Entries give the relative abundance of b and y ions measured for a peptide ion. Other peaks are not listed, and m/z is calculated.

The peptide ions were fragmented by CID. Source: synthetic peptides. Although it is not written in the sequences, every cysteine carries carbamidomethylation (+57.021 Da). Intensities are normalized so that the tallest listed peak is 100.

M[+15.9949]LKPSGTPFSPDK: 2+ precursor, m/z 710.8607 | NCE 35
1032.500 ... 100 [y(10)]
573.307 ... 17 [b(5)]
580.801 ... 13 [y(11)^2]
690.346 ... 13 [y(6)]
359.193 ... 11 [y(3)]
1062.529 ... 9 [b(10)]
261.127 ... 8 [b(2)]
637.343 ... 7 [y(12)^2]
1160.595 ... 7 [y(11)]
389.222 ... 6 [b(3)]
1274.609 ... 6 [b(12)]
446.225 ... 5 [y(4)]
731.376 ... 5 [b(7)]
935.447 ... 4 [y(9)]
791.393 ... 3 [y(7)]
848.415 ... 3 [y(8)]
975.497 ... 3 [b(9)]
262.140 ... 2 [y(2)]
488.252 ... 2 [b(9)^2]
630.328 ... 2 [b(6)]
1273.679 ... 2 [y(12)]
486.274 ... 1 [b(4)]
516.753 ... 1 [y(10)^2]
593.293 ... 1 [y(5)]

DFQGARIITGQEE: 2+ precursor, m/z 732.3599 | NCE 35
901.489 ... 100 [b(8)]
563.231 ... 62 [y(5)]
1002.537 ... 55 [b(9)]
658.833 ... 30 [b(12)^2]
1187.617 ... 28 [b(11)]
462.183 ... 17 [y(4)]
788.405 ... 15 [b(7)]
676.315 ... 14 [y(6)]
789.399 ... 12 [y(7)]
675.321 ... 11 [b(6)]
601.312 ... 9 [y(11)^2]
1073.559 ... 9 [y(10)]
1059.558 ... 8 [b(10)]
277.103 ... 7 [y(2)]
945.500 ... 6 [y(8)]
594.312 ... 5 [b(11)^2]
405.162 ... 3 [y(3)]
519.220 ... 3 [b(5)]
391.161 ... 2 [b(3)]
1016.537 ... 2 [y(9)]
530.283 ... 1 [b(10)^2]
1316.659 ... 1 [b(12)]

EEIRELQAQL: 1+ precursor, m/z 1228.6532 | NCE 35
970.568 ... 100 [y(8)]
1097.559 ... 20 [b(9)]
1099.611 ... 13 [y(9)]
857.484 ... 12 [y(7)]
969.500 ... 6 [b(8)]
528.278 ... 3 [b(4)]
657.320 ... 3 [b(5)]
898.463 ... 3 [b(7)]
770.404 ... 2 [b(6)]

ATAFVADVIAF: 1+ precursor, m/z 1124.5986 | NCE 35
888.483 ... 100 [b(9)]
959.520 ... 100 [b(10)]
775.398 ... 47 [b(8)]
676.330 ... 9 [b(7)]
490.266 ... 3 [b(5)]
561.303 ... 3 [b(6)]
635.340 ... 2 [y(6)]
881.477 ... 2 [y(8)]
734.408 ... 1 [y(7)]
952.514 ... 1 [y(9)]

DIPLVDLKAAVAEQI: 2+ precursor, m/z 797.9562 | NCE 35
683.901 ... 100 [y(13)^2]
1135.672 ... 49 [b(11)]
1036.604 ... 27 [b(10)]
732.409 ... 22 [b(14)^2]
559.309 ... 16 [y(5)]
1206.709 ... 16 [b(12)]
1335.752 ... 16 [b(13)]
460.240 ... 15 [y(4)]
1057.589 ... 14 [y(10)]
766.435 ... 10 [b(7)]
538.324 ... 9 [b(5)]
668.380 ... 6 [b(13)^2]
701.383 ... 6 [y(7)]
829.478 ... 6 [y(8)]
260.160 ... 5 [y(2)]
942.562 ... 5 [y(9)]
965.567 ... 5 [b(9)]
1156.657 ... 5 [y(11)]
389.203 ... 4 [y(3)]
894.529 ... 4 [b(8)]
439.255 ... 3 [b(4)]
603.858 ... 3 [b(12)^2]
630.346 ... 3 [y(6)]
568.340 ... 2 [b(11)^2]
635.374 ... 2 [y(12)^2]
653.350 ... 2 [b(6)]
1366.794 ... 2 [y(13)]
326.171 ... 1 [b(3)]

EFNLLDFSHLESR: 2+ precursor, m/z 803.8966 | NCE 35
990.464 ... 100 [y(8)]
1103.516 ... 67 [b(9)]
875.437 ... 51 [y(7)]
728.369 ... 37 [y(6)]
665.841 ... 27 [y(11)^2]
504.245 ... 26 [b(4)]
641.337 ... 23 [y(5)]
1216.600 ... 21 [b(10)]
391.161 ... 19 [b(3)]
1345.642 ... 16 [b(11)]
739.375 ... 12 [y(12)^2]
262.151 ... 11 [y(2)]
732.356 ... 11 [b(6)]
608.803 ... 9 [b(10)^2]
617.329 ... 8 [b(5)]
1432.674 ... 6 [b(12)]
552.261 ... 5 [b(9)^2]
879.425 ... 5 [b(7)]
1330.675 ... 5 [y(11)]
966.457 ... 4 [b(8)]
673.325 ... 3 [b(11)^2]
716.841 ... 3 [b(12)^2]
277.118 ... 2 [b(2)]
495.736 ... 2 [y(8)^2]

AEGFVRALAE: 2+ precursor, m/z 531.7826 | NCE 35
844.468 ... 100 [b(8)]
862.478 ... 61 [y(8)]
219.098 ... 50 [y(2)]
915.505 ... 50 [b(9)]
458.256 ... 41 [b(9)^2]
658.388 ... 40 [y(6)]
559.320 ... 29 [y(5)]
201.087 ... 22 [b(2)]
504.245 ... 16 [b(5)]
405.177 ... 14 [b(4)]
422.737 ... 11 [b(8)^2]
660.346 ... 11 [b(6)]
731.383 ... 11 [b(7)]
403.219 ... 8 [y(4)]
431.743 ... 8 [y(8)^2]
805.457 ... 7 [y(7)]
496.264 ... 6 [y(9)^2]
258.108 ... 5 [b(3)]
332.182 ... 4 [y(3)]
330.677 ... 2 [b(6)^2]
366.195 ... 1 [b(7)^2]

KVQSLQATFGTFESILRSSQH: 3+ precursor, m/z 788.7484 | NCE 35
1105.084 ... 100 [b(20)^2]
1060.579 ... 49 [b(10)]
1118.572 ... 48 [y(20)^2]
1005.008 ... 47 [y(18)^2]
727.385 ... 26 [y(6)]
1069.037 ... 26 [y(19)^2]
755.441 ... 23 [b(7)]
927.501 ... 23 [y(8)]
840.469 ... 22 [y(7)]
904.950 ... 21 [y(16)^2]
614.300 ... 17 [y(5)]
961.492 ... 15 [y(17)^2]
1056.543 ... 15 [y(9)]
754.878 ... 11 [y(13)^2]
954.023 ... 11 [b(17)^2]
997.539 ... 11 [b(18)^2]
556.345 ... 10 [b(5)]
681.344 ... 10 [y(12)^2]
805.402 ... 10 [y(14)^2]
684.404 ... 8 [b(6)]
1041.055 ... 8 [b(19)^2]
458.199 ... 7 [y(4)]
602.309 ... 7 [y(10)^2]
856.489 ... 7 [b(8)]
1003.557 ... 7 [b(9)]
1161.626 ... 6 [b(11)]
1203.612 ... 6 [y(10)]
464.254 ... 5 [y(8)^2]
762.888 ... 5 [b(14)^2]
528.775 ... 4 [y(9)^2]
652.833 ... 4 [y(11)^2]
819.430 ... 4 [b(15)^2]
1361.681 ... 4 [y(12)]
356.229 ... 3 [b(3)]
581.317 ... 3 [b(11)^2]
654.851 ... 3 [b(12)^2]
719.372 ... 3 [b(13)^2]
875.972 ... 3 [b(16)^2]
1304.659 ... 3 [y(11)]
1508.749 ... 3 [y(13)]
371.167 ... 2 [y(3)]
420.738 ... 2 [y(7)^2]
428.748 ... 2 [b(8)^2]
443.261 ... 2 [b(4)]
530.793 ... 2 [b(10)^2]
1308.695 ... 2 [b(12)]
1437.737 ... 2 [b(13)]
364.196 ... 1 [y(6)^2]
502.282 ... 1 [b(9)^2]

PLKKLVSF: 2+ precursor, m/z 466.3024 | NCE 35
721.461 ... 100 [y(6)]
383.763 ... 70 [b(7)^2]
679.487 ... 62 [b(6)]
253.118 ... 53 [y(2)]
593.366 ... 25 [y(5)]
211.144 ... 23 [b(2)]
166.086 ... 22 [y(1)]
834.545 ... 21 [y(7)]
417.776 ... 17 [y(7)^2]
340.247 ... 13 [b(6)^2]
766.519 ... 13 [b(7)]
580.418 ... 10 [b(5)]
339.239 ... 9 [b(3)]
352.187 ... 9 [y(3)]
361.234 ... 6 [y(6)^2]

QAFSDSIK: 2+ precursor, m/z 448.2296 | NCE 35
549.230 ... 100 [b(5)]
348.682 ... 75 [y(6)^2]
462.256 ... 51 [y(4)]
347.171 ... 45 [b(3)]
696.356 ... 44 [y(6)]
147.113 ... 38 [y(1)]
749.346 ... 15 [b(7)]
260.197 ... 10 [y(2)]
767.393 ... 9 [y(7)]
200.103 ... 8 [b(2)]
384.200 ... 3 [y(7)^2]

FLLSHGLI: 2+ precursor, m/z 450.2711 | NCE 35
639.382 ... 100 [y(6)]
768.440 ... 64 [b(7)]
261.160 ... 41 [b(2)]
384.724 ... 22 [b(7)^2]
526.298 ... 16 [y(5)]
132.102 ... 7 [y(1)]
374.244 ... 7 [b(3)]
655.356 ... 7 [b(6)]
439.266 ... 4 [y(4)]
752.466 ... 3 [y(7)]
245.186 ... 2 [y(2)]
320.195 ... 2 [y(6)^2]
328.182 ... 2 [b(6)^2]
376.737 ... 2 [y(7)^2]
598.335 ... 2 [b(5)]

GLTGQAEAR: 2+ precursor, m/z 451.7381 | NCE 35
366.685 ... 100 [y(7)^2]
631.316 ... 38 [y(6)]
732.363 ... 35 [y(7)]
446.236 ... 23 [y(4)]
246.156 ... 19 [y(2)]
272.160 ... 19 [b(3)]
375.199 ... 15 [y(3)]
574.294 ... 15 [y(5)]
171.113 ... 12 [b(2)]
287.651 ... 8 [y(5)^2]
528.278 ... 8 [b(6)]
657.320 ... 8 [b(7)]
175.119 ... 4 [y(1)]

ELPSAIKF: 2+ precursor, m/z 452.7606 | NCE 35
331.697 ... 100 [y(6)^2]
294.181 ... 62 [y(2)]
662.387 ... 47 [y(6)]
166.086 ... 13 [y(1)]
243.134 ... 13 [b(2)]
407.265 ... 11 [y(3)]
565.334 ... 10 [y(5)]
739.435 ... 7 [b(7)]
478.302 ... 4 [y(4)]
611.340 ... 4 [b(6)]
370.221 ... 3 [b(7)^2]